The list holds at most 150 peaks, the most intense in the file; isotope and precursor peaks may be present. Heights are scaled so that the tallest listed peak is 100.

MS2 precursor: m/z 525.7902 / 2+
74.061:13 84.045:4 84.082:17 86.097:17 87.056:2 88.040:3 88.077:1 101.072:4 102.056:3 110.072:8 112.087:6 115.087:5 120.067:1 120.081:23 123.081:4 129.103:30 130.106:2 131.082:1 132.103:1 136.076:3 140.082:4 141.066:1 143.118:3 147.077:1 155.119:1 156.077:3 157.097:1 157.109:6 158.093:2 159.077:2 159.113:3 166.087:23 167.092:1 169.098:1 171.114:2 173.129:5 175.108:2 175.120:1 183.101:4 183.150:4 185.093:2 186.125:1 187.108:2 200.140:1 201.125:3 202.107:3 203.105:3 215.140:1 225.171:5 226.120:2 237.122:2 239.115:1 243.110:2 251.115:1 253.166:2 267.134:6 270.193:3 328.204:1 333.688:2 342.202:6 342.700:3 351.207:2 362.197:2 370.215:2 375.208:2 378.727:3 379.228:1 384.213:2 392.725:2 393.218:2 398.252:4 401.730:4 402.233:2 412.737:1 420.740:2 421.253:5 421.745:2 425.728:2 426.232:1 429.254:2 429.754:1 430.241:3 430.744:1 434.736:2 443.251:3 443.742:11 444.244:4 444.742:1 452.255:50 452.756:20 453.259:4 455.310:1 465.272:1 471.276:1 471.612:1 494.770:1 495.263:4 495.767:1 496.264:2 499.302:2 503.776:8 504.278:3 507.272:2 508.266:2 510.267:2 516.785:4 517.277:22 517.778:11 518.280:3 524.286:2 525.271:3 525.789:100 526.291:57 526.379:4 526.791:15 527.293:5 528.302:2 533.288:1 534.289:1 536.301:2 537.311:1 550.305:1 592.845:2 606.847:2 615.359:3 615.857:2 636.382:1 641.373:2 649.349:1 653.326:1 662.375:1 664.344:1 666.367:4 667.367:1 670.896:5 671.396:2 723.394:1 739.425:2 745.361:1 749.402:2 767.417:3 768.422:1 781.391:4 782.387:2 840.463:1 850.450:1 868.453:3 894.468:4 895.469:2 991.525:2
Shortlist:
1. RLQERTTF [99%]
Modified residues: none; Formula: C45H75N15O14; Precursor mass error: +3.9 ppm; Intensity explained: 50%; Protein match: Putative TonB-dependent siderophore receptor (NITMOv2_3447, A0A0K2GG49); Position in protein: 708-715; Precursor neutral mass: 1049.566 Da; Residues whose order the peaks leave open: E4-R5
Assignments: 525.789: precursor++, 526.291: precursor++ 13C, 120.081: immonium F, 166.087: y1, 517.277: precursor-NH3++, 86.097: immonium L/I, 526.791: precursor++ 13C2, 74.061: immonium T, 517.778: precursor-NH3++ 13C, 342.202: b5++, 112.087: immonium R-NH3, 267.134: y2, 527.293: internal-LQER, 894.468: y7, 84.045: immonium E-H2O, 398.252: b3, 516.785: precursor-H2O++, 781.391: y6, 101.072: immonium Q, 666.367: b5-NH3, 443.251: b7++, 767.417: b6-NH3, 102.056: immonium E, 518.280: precursor-NH3++ 13C2, 342.700: b5++ 13C, 270.193: b2, 868.453: b7-NH3, 434.736: b7-NH3++, 528.302: internal-LQER 13C, 253.166: b2-NH3, 333.688: b5-NH3++, 392.725: b6++, 895.469: y7 13C, 510.267: b4-NH3, 384.213: b6-NH3++, 667.367: b5-NH3 13C, 768.422: b6-NH3 13C, 653.326: y5, 167.092: y1 13C

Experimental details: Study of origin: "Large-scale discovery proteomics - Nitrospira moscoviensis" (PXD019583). The origin of the sample is Nitrospira moscoviensis. The peptides come from proteins digested with chymotrypsin. The data come from Q Exactive.